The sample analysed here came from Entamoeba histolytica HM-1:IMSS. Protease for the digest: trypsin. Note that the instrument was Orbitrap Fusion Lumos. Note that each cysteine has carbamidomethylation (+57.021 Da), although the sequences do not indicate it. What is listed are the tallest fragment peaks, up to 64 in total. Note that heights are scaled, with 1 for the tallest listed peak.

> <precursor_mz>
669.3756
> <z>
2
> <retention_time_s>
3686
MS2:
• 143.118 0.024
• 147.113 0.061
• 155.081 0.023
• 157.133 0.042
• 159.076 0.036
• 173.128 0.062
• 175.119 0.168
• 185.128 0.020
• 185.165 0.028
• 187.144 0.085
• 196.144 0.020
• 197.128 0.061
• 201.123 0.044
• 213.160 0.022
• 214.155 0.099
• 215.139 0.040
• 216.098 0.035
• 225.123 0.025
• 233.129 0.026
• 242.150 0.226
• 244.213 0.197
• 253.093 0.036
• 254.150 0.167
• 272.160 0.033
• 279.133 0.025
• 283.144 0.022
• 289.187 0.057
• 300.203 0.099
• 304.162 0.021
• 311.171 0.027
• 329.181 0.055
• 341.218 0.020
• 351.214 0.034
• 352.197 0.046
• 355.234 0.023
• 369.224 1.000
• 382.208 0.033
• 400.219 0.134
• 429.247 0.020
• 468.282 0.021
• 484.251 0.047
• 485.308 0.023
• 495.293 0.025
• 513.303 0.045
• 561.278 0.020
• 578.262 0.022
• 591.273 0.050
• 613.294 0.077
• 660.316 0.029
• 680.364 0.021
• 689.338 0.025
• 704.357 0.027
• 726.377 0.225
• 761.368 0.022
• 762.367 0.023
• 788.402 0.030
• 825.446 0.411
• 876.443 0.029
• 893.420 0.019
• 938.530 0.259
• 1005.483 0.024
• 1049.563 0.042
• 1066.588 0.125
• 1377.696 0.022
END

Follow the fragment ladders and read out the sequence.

The 2+ precursor at m/z 669.3756 corresponds to a neutral mass of 1336.737 Da.

y ladder (C-terminus first), start = water + proton (19.018):
y1 175.119: +156.101 = R
y3 369.224: +194.105 = tentatively P + P
y4 484.251: +115.027 = D
y5 613.294: +129.043 = E
y6 726.377: +113.083 = L/I
y7 825.446: +99.069 = V
y8 938.530: +113.084 = L/I
Beyond the last y ion, up to the whole peptide (MH+): 399.21 = an unresolved gap

We read the b series from the N-terminus, starting from a proton (1.007):
b2 159.076: +158.069 = perhaps A + S, or G + T (order unknown)
b3 272.160: +113.084 = L/I
b4 400.219: +128.059 = Q
b5 513.303: +113.084 = L/I

So far the sequence reads [158.069]LQLVLED[194.105]R, with masses in place of the unread parts. L = Leu or Ile.

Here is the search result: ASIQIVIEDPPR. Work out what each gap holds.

- AS: calculated 158.069, observed 158.069
- PP: calculated 194.106, observed 194.105
Whole peptide: calculated 1336.735 Da, measured 1336.737.

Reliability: 99%
Annotation: 159.08 -> b2, 173.13 -> internal SI-CO, 175.12 -> y1, 185.17 -> internal IV-CO, 201.12 -> internal SI, 213.16 -> internal IV, 214.16 -> internal IQ-CO, 242.15 -> internal IQ, 254.15 -> b3-H2O, 272.16 -> b3, 311.17 -> internal SIQ-H2O, 329.18 -> internal SIQ, 341.22 -> internal QIV, 351.21 -> y3-H2O, 352.20 -> y3-NH3, 355.23 -> internal IQI, 369.22 -> y3, 382.21 -> b4-H2O, 400.22 -> b4, 484.25 -> y4, 485.31 -> a5, 495.29 -> b5-H2O, 513.30 -> b5, 613.29 -> y5, 726.38 -> y6, 825.45 -> y7, 938.53 -> y8